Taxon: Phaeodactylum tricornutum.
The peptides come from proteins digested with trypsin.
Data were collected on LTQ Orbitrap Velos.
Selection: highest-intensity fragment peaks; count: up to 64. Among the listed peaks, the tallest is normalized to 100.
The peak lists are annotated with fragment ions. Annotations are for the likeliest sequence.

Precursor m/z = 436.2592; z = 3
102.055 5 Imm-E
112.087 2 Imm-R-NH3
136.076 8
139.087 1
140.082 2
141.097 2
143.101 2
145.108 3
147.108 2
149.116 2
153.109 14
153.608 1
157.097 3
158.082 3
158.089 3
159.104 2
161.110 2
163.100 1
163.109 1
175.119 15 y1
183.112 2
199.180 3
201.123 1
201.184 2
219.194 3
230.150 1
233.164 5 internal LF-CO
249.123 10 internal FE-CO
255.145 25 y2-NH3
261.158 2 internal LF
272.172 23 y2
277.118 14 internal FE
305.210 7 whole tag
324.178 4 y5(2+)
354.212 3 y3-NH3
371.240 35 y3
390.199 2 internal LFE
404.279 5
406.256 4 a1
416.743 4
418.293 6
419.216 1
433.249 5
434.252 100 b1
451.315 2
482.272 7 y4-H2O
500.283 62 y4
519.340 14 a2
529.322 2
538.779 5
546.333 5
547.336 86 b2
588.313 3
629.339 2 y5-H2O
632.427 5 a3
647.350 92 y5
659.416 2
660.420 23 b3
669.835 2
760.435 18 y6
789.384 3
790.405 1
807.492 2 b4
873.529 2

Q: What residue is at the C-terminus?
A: Arginine (R).

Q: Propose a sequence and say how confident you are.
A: (+304.21)-ELLFEVPR (confidence 99%)

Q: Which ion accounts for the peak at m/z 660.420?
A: m/z 660.420 = b3; the first 3 residues (ELL), charge 1+.

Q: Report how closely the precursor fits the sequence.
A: Compared with the calculated m/z (436.2606), the error amounts to -3.2 ppm.

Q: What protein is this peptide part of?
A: SET domain-containing protein (PTTT1_LOCUS2480, A0A8J9RY90), residues 78 to 85.